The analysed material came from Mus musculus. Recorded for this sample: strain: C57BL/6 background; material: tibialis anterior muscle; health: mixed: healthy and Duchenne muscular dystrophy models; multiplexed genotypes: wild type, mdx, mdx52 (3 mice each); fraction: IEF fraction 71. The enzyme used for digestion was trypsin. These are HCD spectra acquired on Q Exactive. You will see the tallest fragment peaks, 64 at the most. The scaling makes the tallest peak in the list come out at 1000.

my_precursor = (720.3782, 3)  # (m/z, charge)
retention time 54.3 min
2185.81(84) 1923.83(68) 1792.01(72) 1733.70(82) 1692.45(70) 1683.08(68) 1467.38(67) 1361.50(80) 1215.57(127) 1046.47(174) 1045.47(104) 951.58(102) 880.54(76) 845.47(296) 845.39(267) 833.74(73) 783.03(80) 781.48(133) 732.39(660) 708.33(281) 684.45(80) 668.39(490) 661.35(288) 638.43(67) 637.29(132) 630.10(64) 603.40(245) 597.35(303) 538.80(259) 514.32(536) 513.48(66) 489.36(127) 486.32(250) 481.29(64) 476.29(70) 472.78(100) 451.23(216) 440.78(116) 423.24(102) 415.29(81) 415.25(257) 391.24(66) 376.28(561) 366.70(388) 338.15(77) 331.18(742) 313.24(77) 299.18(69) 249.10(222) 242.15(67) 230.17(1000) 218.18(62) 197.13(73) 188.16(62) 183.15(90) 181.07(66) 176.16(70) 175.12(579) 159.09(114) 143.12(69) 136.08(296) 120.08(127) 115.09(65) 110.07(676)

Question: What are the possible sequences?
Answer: (tmt)-ANVM(ox)ALVAVAEHAGEFER [very high]

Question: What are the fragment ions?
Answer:
y1 175.12
y3 451.23
y5 637.29
y6 708.33
y7 845.39
y9 1045.47
y11 1215.57
b2 415.25
b3 514.32
b4 661.35
b5 732.39
b6 845.47
b4-CH4SO 597.35
b5-CH4SO 668.39
b6-CH4SO 781.48
b7-CH4SO 880.54
b8-CH4SO 951.58
a3 486.32
internal AVA 242.15
internal AEH 338.15
imm(H) 110.07
imm(F) 120.08
tag ion 230.17

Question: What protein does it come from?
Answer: Putative deoxyribonuclease TATDN3 (Tatdn3, Q3U1C6), residues 31 to 48.